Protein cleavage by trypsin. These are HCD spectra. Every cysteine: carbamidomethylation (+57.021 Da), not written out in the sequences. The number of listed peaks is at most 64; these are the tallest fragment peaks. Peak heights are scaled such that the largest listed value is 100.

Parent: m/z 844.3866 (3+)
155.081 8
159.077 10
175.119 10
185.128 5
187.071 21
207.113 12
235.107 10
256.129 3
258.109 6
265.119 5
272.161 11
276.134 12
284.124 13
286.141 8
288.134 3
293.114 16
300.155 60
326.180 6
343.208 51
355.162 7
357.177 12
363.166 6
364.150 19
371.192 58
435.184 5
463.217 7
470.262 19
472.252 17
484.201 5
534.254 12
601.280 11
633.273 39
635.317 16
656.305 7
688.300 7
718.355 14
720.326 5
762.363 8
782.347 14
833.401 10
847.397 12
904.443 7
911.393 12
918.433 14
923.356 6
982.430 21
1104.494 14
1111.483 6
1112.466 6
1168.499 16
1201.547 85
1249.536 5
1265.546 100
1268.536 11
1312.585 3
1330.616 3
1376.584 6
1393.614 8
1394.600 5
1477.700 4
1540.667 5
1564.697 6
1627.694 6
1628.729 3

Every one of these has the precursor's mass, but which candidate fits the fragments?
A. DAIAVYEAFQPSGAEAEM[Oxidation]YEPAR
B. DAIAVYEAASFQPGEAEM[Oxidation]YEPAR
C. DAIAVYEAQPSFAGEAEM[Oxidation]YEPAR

Answer: B (DAIAVYEAASFQPGEAEM[Oxidation]YEPAR).

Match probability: 99%
Interpreted peaks: 1265.546 is y11 | 1201.547 is y11-CH4SO | 300.155 is b3 | 371.192 is b4 | 343.208 is y3 | 633.273 is y11²⁺ | 187.071 is b2 | 982.430 is y8 | 364.150 is internal YEA | 470.262 is b5 | 472.252 is y4 | 635.317 is y5 | 293.114 is internal YE | 1168.499 is y10 | 782.347 is y6 | 1104.494 is y10-CH4SO | 918.433 is y8-CH4SO | 718.355 is y6-CH4SO | 284.124 is internal PGE | 276.134 is internal FQ | 911.393 is y7 | 207.113 is internal SF-CO | 847.397 is y7-CH4SO | 272.161 is a3 | 601.280 is y11-CH4SO²⁺ | 833.401 is b8 | 235.107 is internal SF | 159.077 is a2 | 175.119 is y1 | 155.081 is internal PG | 762.363 is b7 | 1393.614 is y12 | 355.162 is internal PGEA | 904.443 is b9 | 463.217 is internal AVYE | 688.300 is y12-H2O²⁺ | 363.166 is internal SFQ | 1376.584 is y12-NH3 | 258.109 is internal GEA | 326.180 is y3-NH3 | 1111.483 is y9 | 1627.694 is y14 | 185.128 is internal AI | 1540.667 is y13 | 265.119 is internal YE-CO | 484.201 is internal PGEAE | 435.184 is internal YEAA